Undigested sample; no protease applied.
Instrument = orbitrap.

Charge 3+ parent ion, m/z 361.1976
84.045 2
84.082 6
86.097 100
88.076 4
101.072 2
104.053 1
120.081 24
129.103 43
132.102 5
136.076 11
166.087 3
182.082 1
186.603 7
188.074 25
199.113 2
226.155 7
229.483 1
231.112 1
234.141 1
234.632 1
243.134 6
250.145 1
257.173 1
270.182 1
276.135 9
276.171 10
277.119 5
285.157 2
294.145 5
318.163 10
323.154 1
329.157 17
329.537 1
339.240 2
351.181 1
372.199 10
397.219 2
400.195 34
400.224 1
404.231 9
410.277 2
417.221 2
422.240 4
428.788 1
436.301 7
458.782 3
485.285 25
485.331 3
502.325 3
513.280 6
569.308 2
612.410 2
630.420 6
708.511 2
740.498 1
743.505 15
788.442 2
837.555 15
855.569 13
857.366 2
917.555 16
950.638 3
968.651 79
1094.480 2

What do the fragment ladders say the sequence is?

The precursor ion (m/z 361.1976, charge 3+) has a neutral mass of 1080.571 Da.

We read the y series from the C-terminus, starting from water plus a proton (19.018):
y1 166.087: +147.069 = F
y2 294.145: +128.058 = Q
y3 422.240: +128.095 = K
y4 569.308: +147.068 = F
Subtracting the last y ion from MH+: 512.27 = a stretch of undetermined residues

Series: b; read from: N-terminus; start: a proton (1.007):
b? 329.157: +328.150 = a stretch of undetermined residues
b? 400.195: +71.038 = A
b? 513.280: +113.085 = L/I
b? 788.442: +275.162 = possibly F + K
From the end of the b ladder to the whole peptide (MH+, less water): 275.13 = possibly F + Q, or K + M(+15.99)

Together the steps give <328.150>ALFKQF, with each open stretch written as its mass. L is written for L/I.

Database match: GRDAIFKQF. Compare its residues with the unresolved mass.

Gap 328.150 -> GRD (328.150)
Peptide mass: 1080.572 Da (calculated).

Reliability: 99%
Annotated peaks: y1 (166.087), y2 (294.145), y3 (422.240), y4 (569.308), y4++ (285.157), b3 (329.157), b4 (400.195), b5 (513.280), b7 (788.442), y2-H2O (276.135), y2-NH3 (277.119), y3-H2O (404.231), a4 (372.199), a5 (485.285), Imm-Q-NH3 (84.045), Imm-K-NH3 (84.082), Imm-L/I (86.097), Imm-Q (101.072), Imm-F (120.081)